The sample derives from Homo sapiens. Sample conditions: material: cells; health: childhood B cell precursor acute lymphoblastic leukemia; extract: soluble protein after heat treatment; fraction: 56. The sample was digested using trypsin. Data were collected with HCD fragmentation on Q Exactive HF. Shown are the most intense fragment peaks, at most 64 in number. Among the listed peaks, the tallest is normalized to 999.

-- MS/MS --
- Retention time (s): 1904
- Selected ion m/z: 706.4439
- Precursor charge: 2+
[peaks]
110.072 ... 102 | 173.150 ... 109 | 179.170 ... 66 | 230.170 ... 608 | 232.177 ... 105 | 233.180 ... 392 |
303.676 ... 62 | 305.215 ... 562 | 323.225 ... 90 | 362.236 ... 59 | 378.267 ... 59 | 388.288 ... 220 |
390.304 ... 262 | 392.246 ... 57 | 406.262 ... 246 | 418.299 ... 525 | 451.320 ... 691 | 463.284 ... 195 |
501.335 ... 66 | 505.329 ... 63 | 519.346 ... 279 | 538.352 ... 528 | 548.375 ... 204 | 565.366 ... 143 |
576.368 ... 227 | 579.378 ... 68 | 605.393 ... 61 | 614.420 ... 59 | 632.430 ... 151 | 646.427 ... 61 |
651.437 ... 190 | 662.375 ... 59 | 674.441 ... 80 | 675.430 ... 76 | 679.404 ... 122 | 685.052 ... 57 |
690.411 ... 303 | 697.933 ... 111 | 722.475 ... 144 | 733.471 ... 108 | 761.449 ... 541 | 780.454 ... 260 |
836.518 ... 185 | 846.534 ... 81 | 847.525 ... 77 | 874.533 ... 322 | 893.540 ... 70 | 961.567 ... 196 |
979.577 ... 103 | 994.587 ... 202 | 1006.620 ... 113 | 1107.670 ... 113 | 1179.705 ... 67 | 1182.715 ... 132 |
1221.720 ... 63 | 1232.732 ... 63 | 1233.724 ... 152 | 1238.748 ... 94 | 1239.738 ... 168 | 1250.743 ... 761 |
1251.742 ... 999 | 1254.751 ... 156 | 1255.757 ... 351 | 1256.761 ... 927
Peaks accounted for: 451.320 y1+, 538.352 y2+, 651.437 y3+, 722.475 y4+, 836.518 y5+, 1006.620 y7+, 406.262 b1+, 463.284 b2+, 576.368 b3+, 690.411 b4+, 761.449 b5+, 874.533 b6+, 961.567 b7+, 378.267 a1+, 548.375 a3+, 846.534 a6+, 697.933 p-NH3++, 305.215 whole tag
Best candidate: [TMTpro]-TGINAISK[TMTpro], probability 99%
Molecular formula: C50[13C]14H112N12[15N]4O18
Calculated mass: 1410.8692 Da
Mass error: +2.9 ppm
Cleavages seen: 7 of 7
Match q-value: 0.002
Measured neutral mass: 1410.873 Da
Cleavage: one end was not made by the enzyme
Residues the ladder does not order: none